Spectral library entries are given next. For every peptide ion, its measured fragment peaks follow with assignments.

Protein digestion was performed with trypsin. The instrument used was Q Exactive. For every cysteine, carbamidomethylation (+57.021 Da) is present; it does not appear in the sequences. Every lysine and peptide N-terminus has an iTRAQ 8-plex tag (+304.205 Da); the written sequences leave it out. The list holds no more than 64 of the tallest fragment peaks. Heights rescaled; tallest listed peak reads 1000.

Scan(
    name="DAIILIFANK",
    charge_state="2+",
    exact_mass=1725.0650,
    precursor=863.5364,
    peaks=[(101.0879, 26), (139.0865, 103), (141.0928, 76), (141.1024, 128), (143.1010, 229), (145.1000, 85), (145.1100, 182), (147.1085, 212), (149.1164, 104), (161.1108, 81), (165.1179, 34), (166.1016, 82), (188.1106, 31), (199.1813, 26, "II-CO internal"), (201.1833, 475), (203.1833, 197), (205.1906, 202), (219.1931, 313), (221.1946, 124), (223.2008, 142), (227.1751, 79, "II internal"), (259.0933, 26), (300.1548, 32), (305.2084, 158, "whole tag"), (322.2355, 62), (330.1463, 28), (376.2491, 33), (388.2838, 60), (404.2790, 57), (411.2973, 36, "AIIL internal"), (413.2373, 61), (415.7688, 30), (418.2971, 51), (419.2369, 74), (420.2359, 1000, "b1"), (451.3143, 301, "y1"), (463.2778, 104, "a2"), (491.2737, 847, "b2"), (507.2900, 27), (526.3250, 30), (565.3571, 205, "y2"), (576.3630, 249, "a3"), (603.3536, 30), (604.3574, 940, "b3"), (636.3947, 161, "y3"), (689.4434, 63, "a4"), (717.4397, 695, "b4"), (766.4366, 27, "y4-NH3"), (783.4643, 285, "y4"), (802.5293, 33, "a5"), (829.5275, 32), (830.5256, 581, "b5"), (896.5493, 173, "y5"), (943.6108, 334, "b6"), (1009.6349, 156, "y6"), (1090.6753, 100, "b7"), (1122.7174, 131, "y7"), (1161.7086, 58, "b8"), (1235.7960, 36, "y8"), (1306.8247, 30, "y9"), (1404.8457, 32), (1421.8624, 144), (1422.8781, 148), (1581.9342, 31)]
)
Assignment confidence: 95%

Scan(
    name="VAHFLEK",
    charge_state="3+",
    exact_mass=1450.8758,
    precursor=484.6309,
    peaks=[(101.0716, 27), (110.0715, 1000, "H immonium"), (112.0872, 26), (112.1123, 97), (136.0757, 167), (139.0863, 107), (141.0929, 75), (141.1029, 27), (143.1006, 156), (145.0996, 38), (145.1094, 69), (147.1086, 98), (149.1169, 39), (153.1082, 95), (157.0965, 25), (158.0923, 33), (159.1038, 29), (161.1105, 73), (163.1106, 37), (165.1178, 27), (166.1013, 80), (175.1189, 307), (187.1249, 23), (201.1826, 214), (203.1835, 116), (205.1904, 96), (211.1801, 77), (215.1394, 26), (219.1927, 131), (221.1936, 86), (223.2005, 79), (233.1636, 39), (255.0857, 84), (257.1600, 36), (261.1603, 24), (274.1873, 23), (292.6915, 37), (305.2080, 164, "whole tag"), (306.6901, 271, "b3++"), (342.1564, 25), (366.2268, 27), (380.2234, 80, "b4++"), (404.2758, 291, "b1"), (418.2926, 217), (437.2483, 40), (440.2771, 42), (447.3180, 35, "a2"), (451.3142, 222, "y1"), (475.3133, 514, "b2"), (531.3779, 119), (550.3325, 38), (562.3431, 36, "y2-H2O"), (580.3567, 133, "y2"), (584.3768, 35, "a3"), (612.3688, 89, "b3"), (663.4192, 210), (693.4384, 81, "y3"), (694.4385, 125), (729.3798, 72), (819.5029, 36), (821.5069, 32), (823.5211, 39), (827.5228, 66), (840.5101, 27, "y4")]
)
Assignment confidence: 98%

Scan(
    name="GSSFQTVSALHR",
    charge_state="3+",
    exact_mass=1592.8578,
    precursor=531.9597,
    peaks=[(101.0712, 312, "Q immonium"), (103.0546, 104), (104.0531, 167), (110.0715, 742, "H immonium"), (136.0747, 77), (139.0867, 69), (141.1023, 88), (143.1007, 274), (145.1095, 113), (147.1079, 190), (149.1169, 57), (153.1098, 237), (158.0807, 62), (158.0924, 92, "y1-NH3"), (161.1102, 194), (162.0943, 65), (163.0975, 168), (165.1169, 63), (166.1014, 358), (173.1287, 189), (175.1186, 1000, "y1"), (201.1835, 346), (203.1837, 84), (205.1906, 96), (219.1928, 254), (221.1941, 83), (249.1300, 90), (252.1466, 59), (276.1345, 73, "FQ internal"), (292.1702, 63, "y5++"), (295.1519, 103, "y2-NH3"), (305.2080, 252), (312.1794, 93, "y2"), (323.2192, 199), (362.2313, 228, "b1"), (376.2463, 80), (404.2780, 220), (418.2953, 89), (425.2602, 64, "y3"), (431.2542, 111, "b2-H2O"), (447.7364, 96, "y8-NH3++"), (449.2652, 259, "b2"), (451.3145, 85), (473.2484, 73), (487.3066, 186), (488.3163, 108), (496.2987, 183, "y4"), (508.2990, 195, "a3"), (518.2868, 576, "b3-H2O"), (536.2972, 942, "b3"), (583.3303, 994, "y5"), (655.3671, 185, "a4"), (659.3295, 65), (665.3552, 102, "b4-H2O"), (682.4020, 414, "y6"), (683.3691, 313, "b4"), (684.3859, 89), (756.4355, 91), (757.4333, 95), (783.4459, 388, "y7"), (811.4205, 204, "b5"), (894.4706, 105, "b6-H2O"), (911.5068, 80, "y8"), (912.4917, 68)]
)
Assignment confidence: 99%

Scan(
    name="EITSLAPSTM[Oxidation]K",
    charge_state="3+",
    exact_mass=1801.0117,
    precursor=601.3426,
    peaks=[(139.0864, 207), (141.1019, 129), (143.0813, 36), (143.1006, 126), (145.0994, 36), (145.1094, 47), (147.1084, 53), (149.1163, 70), (157.0969, 260, "PS-CO internal"), (167.0811, 62, "PS-H2O internal"), (171.0768, 59), (173.1281, 60), (185.0918, 183, "PS internal"), (201.1835, 210), (205.1898, 70), (219.1918, 183), (221.1938, 40), (223.2004, 118), (268.1283, 120, "PST-H2O internal"), (286.1378, 42, "PST internal"), (299.6789, 39, "y2++"), (305.2091, 135, "whole tag"), (309.1991, 56), (315.6895, 131), (328.2383, 59), (350.2002, 384, "y3++"), (359.2040, 216), (375.7066, 37), (433.2454, 53, "y5-H2O++"), (434.2508, 1000, "b1"), (442.2424, 358, "y5++"), (451.3153, 520, "y1"), (474.2847, 41), (534.3501, 171, "y2-CH4SO"), (547.3351, 448, "b2"), (598.3483, 139, "y2"), (630.3713, 207, "b3-H2O"), (635.3984, 139, "y3-CH4SO"), (648.3789, 228, "b3"), (699.3991, 257, "y3"), (708.4156, 47), (717.4026, 748, "b4-H2O"), (722.4251, 169, "y4-CH4SO"), (734.4169, 45), (735.4129, 638, "b4"), (750.4002, 52), (786.4218, 148, "y4"), (819.4839, 291, "y5-CH4SO"), (830.4832, 254, "b5-H2O"), (848.5001, 344, "b5"), (883.4863, 329, "y5"), (891.5391, 42, "a6"), (919.5362, 294, "b6"), (1793.2836, 46)]
)
Assignment confidence: 99%